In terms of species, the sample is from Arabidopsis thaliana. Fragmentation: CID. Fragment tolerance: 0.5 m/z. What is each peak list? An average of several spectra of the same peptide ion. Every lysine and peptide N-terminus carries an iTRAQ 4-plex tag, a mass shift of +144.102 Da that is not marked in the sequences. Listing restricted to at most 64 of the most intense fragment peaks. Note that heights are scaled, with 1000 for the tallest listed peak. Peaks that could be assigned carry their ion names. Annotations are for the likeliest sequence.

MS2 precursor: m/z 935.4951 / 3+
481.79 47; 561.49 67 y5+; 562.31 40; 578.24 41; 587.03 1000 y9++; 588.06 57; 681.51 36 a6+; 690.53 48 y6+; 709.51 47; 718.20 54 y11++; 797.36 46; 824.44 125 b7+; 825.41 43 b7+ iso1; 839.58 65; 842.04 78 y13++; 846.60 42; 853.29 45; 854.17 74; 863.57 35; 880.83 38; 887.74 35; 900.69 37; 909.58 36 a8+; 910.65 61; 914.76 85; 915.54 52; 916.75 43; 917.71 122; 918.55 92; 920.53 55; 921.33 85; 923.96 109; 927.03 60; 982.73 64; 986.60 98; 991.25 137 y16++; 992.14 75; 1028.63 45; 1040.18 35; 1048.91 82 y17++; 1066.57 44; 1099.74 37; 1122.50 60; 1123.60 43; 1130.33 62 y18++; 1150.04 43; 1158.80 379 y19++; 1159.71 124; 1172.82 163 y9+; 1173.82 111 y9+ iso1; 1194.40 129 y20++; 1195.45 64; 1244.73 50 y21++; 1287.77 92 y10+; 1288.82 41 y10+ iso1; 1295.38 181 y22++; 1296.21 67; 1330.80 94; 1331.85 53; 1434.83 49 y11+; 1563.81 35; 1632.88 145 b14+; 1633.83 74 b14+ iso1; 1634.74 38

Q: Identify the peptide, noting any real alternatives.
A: ATTAGYDLNAFTFDPIKESIVSR, 0.99

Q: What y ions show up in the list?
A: y5, y6, y9, y10, y11, y13, y16, y17, y18, y19, y20, y21 and y22.

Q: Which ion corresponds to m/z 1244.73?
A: m/z 1244.73 represents y21++, namely the last 21 residues (TAGYDLNAFTFDPIKESIVSR), charge 2+.

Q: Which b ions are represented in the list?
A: b7 and b14.

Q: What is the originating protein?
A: Thiamine thiazole synthase, chloroplastic (THI1, Q38814), residues 46 to 68.